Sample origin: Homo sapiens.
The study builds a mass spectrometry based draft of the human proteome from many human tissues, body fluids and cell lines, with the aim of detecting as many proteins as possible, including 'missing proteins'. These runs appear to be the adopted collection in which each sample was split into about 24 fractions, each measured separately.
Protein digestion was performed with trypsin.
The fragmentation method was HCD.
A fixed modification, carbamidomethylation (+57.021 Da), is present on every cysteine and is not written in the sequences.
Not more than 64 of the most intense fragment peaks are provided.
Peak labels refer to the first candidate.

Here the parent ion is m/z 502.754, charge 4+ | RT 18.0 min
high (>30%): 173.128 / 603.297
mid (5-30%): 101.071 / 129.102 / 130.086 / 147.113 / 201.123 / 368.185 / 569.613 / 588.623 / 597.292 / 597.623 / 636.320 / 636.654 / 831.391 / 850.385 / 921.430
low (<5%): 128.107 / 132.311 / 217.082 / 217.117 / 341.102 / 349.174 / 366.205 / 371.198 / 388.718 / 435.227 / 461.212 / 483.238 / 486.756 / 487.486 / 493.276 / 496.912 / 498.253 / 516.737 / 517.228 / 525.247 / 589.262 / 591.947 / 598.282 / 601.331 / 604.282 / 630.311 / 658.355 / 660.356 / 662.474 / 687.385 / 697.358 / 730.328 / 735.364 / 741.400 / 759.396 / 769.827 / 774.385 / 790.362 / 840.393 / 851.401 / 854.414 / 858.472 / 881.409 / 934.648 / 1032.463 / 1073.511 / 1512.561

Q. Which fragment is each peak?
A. 101.071 [immonium Q] | 129.102 [y1-H2O+] | 130.086 [y1-NH3+] | 147.113 [y1+] | 173.128 [a2+] | 201.123 [b2+] | 217.082 [internal DT] | 349.174 [y3+] | 368.185 [y6++] | 461.212 [y8++] | 498.253 [precursor-H2O++++] | 516.737 [y9-NH3++] | 525.247 [y9++] | 569.613 [y15+++] | 603.297 [y16+++] | 604.282 [y11++] | 636.320 [y17+++] | 636.654 [y17+++ 13C] | 735.364 [y6+] | 850.385 [y7+] | 858.472 [b8+] | 921.430 [y8+] | 1032.463 [y9-NH3+]

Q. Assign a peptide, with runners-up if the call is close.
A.
1. TVTTRIEGTQADTRESDK: high, 99%

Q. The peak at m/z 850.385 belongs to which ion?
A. m/z 850.385 is due to y7+, that is, the last 7 residues (DTRESDK), charge 1+.

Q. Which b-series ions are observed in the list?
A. b2 and b8.

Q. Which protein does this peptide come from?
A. Exocyst complex component 3 (EXOC3, O60645), residues 255 to 272.